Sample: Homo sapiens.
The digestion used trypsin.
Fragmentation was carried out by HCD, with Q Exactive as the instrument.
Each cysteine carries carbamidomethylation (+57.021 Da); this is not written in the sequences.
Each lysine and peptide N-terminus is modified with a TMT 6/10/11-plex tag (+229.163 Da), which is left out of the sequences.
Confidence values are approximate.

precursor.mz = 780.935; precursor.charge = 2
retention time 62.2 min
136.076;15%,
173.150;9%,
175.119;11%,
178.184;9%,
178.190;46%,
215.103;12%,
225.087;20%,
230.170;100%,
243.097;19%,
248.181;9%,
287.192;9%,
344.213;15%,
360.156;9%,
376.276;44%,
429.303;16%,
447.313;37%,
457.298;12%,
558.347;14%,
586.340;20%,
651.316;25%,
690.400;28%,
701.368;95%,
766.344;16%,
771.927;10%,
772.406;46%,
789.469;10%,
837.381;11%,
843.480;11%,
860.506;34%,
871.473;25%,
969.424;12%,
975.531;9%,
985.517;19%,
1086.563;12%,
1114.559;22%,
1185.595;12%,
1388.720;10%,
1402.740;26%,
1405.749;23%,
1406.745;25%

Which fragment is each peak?
230.17 = tag ion; 287.19 = b1; 344.21 = b2; 376.28 = y1; 429.30 = a3; 447.31 = y2; 457.30 = b3; 558.35 = y3-H2O; 586.34 = b4; 690.40 = y4; 701.37 = b5; 771.93 = prec-H2O^2; 772.41 = b6; 789.47 = y5; 843.48 = y6-NH3; 860.51 = y6; 871.47 = b7; 975.53 = y7; 985.52 = b8; 1086.56 = y8-H2O; 1114.56 = b9; 1185.60 = b10

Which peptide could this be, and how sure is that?
GGLEDAVNEAK (0.99)

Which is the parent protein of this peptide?
Collagen alpha-1(VI) chain (COL6A1, P12109), residues 170 to 180.

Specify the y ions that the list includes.
y1, y2, y4, y5, y6 and y7.

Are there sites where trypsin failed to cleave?
There are none.